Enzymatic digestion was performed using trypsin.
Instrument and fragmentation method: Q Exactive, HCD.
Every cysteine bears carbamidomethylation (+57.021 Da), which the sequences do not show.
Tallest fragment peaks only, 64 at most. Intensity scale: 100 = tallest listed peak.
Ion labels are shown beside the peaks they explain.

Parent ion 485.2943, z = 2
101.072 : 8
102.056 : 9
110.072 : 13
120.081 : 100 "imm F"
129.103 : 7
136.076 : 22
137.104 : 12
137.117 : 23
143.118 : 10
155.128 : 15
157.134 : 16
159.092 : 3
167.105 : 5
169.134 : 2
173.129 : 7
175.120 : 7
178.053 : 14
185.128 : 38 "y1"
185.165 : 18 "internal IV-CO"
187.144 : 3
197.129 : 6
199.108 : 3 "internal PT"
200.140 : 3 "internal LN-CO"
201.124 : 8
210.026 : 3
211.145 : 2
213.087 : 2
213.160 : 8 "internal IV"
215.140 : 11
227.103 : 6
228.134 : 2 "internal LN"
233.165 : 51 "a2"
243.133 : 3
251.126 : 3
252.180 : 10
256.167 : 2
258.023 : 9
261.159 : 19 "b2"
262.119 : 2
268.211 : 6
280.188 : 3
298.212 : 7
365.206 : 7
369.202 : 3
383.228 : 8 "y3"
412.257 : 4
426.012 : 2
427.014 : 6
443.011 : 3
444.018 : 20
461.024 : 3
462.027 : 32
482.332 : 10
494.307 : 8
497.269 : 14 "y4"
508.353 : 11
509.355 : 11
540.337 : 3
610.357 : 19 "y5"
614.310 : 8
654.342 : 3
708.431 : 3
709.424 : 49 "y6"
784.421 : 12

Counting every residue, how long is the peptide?
8 amino acid residues.

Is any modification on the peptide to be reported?
Yes, report a heavy SILAC label on R8.

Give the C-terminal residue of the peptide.
Arginine, symbol R.

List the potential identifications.
FIVLNPTR(+10.01)
Assignment confidence: secure